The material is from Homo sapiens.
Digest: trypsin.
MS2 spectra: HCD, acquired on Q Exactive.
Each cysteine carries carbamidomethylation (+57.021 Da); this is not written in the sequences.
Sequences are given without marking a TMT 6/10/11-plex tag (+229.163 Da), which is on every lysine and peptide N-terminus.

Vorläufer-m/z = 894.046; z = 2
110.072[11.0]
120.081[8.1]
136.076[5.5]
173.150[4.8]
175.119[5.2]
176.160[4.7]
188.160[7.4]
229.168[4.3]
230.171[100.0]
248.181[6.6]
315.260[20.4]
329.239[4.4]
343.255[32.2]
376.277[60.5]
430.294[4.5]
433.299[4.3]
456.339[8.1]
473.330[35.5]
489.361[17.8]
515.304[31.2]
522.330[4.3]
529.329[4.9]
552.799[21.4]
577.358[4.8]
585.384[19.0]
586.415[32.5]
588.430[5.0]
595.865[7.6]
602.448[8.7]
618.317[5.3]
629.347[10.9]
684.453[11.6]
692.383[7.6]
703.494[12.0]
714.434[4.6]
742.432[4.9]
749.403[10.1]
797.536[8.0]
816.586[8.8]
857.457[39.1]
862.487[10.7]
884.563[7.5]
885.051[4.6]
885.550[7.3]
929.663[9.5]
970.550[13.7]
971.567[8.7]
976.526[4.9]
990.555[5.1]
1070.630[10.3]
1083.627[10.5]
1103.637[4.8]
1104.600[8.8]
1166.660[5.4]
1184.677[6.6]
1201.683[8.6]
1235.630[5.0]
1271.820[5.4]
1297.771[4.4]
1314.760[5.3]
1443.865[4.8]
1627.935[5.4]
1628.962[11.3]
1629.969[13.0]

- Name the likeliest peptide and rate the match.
  * LLEVLSGEMLPK (0.99)

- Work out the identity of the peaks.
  [(230.171, "intact tag"), (315.260, "a1+"), (343.255, "b1+"), (376.277, "y1+"), (456.339, "b2+"), (473.330, "y2+"), (585.384, "b3+"), (586.415, "y3+"), (684.453, "b4+"), (797.536, "b5+"), (884.563, "b6+"), (990.555, "y7+"), (1070.630, "b8+"), (1103.637, "y8+"), (1201.683, "b9+"), (1314.760, "b10+")]

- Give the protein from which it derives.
  Spectrin beta chain, erythrocytic (SPTB, P11277), residues 91 to 102.